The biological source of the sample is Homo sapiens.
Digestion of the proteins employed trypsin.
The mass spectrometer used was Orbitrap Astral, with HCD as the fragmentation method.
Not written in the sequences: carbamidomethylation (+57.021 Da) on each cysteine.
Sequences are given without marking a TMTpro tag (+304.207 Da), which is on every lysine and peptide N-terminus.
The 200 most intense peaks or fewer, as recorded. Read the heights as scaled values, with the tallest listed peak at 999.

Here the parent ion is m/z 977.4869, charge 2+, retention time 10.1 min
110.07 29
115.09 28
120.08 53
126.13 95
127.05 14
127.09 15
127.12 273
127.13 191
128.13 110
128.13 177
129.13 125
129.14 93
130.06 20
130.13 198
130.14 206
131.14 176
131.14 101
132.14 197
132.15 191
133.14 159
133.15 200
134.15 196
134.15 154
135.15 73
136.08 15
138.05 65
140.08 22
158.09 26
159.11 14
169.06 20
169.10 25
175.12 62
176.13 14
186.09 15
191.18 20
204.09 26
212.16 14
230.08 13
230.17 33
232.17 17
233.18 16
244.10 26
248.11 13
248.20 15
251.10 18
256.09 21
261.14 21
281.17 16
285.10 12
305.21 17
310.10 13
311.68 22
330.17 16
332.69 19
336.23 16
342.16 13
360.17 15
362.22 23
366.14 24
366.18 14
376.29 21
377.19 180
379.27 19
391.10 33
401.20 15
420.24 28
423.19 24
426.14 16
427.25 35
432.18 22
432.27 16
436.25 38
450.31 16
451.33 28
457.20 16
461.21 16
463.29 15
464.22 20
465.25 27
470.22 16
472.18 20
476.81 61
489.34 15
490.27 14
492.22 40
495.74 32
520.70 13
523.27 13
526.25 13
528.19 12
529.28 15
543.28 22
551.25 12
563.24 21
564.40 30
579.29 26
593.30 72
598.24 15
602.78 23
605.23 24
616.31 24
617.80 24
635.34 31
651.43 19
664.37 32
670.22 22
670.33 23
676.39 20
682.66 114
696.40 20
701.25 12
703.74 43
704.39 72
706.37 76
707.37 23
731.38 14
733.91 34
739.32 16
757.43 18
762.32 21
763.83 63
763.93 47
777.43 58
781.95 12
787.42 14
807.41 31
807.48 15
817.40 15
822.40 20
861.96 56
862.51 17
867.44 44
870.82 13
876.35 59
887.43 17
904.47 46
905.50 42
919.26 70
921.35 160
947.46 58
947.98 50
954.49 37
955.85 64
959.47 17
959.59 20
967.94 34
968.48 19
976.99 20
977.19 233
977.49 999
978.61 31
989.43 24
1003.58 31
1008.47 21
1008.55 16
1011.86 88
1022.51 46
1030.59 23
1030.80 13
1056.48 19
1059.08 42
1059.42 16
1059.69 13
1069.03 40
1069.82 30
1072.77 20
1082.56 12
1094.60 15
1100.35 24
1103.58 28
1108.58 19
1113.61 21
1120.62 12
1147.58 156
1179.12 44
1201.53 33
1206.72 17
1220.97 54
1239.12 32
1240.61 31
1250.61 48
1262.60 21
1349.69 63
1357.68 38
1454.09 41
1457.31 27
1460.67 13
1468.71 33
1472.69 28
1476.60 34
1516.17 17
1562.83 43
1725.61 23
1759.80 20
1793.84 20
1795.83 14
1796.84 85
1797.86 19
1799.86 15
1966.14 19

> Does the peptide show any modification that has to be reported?
Negative.

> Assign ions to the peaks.
175.12  y1 +R
377.19  y3 +AM
492.22  y4 +D
704.39  y6 +VI
1147.58  y11
1262.60  y12 +D
465.25  b1 +C
579.29  b2 +N
807.41  b4 +LD
1008.47  b7 +GSG
1250.61  b9 +LE
1349.69  b10 +V
158.09  y1-NH3
360.17  y3-NH3
1357.68  y13-H2O
1472.69  y14-NH3
664.37  a3
968.48  prec-H2O^2
977.49  prec^2
126.13  reporter ion
127.12  reporter ion
127.13  reporter ion
128.13  reporter ion
128.13  reporter ion
129.13  reporter ion
129.14  reporter ion
130.13  reporter ion
130.14  reporter ion
131.14  reporter ion
131.14  reporter ion
132.14  reporter ion
132.15  reporter ion
133.14  reporter ion
133.15  reporter ion
134.15  reporter ion
134.15  reporter ion
135.15  reporter ion

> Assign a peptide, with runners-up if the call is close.
CNLDGSGLEVIDAMR - 99%

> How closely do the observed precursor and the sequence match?
theoretical_mz=977.4883; error=-1.4 ppm.

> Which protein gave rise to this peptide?
Prolow-density lipoprotein receptor-related protein 1 (LRP1, Q07954), residues 1769 to 1783.

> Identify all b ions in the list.
b1, b2, b4, b7, b9 and b10.

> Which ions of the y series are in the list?
y1, y3, y4, y6, y11 and y12.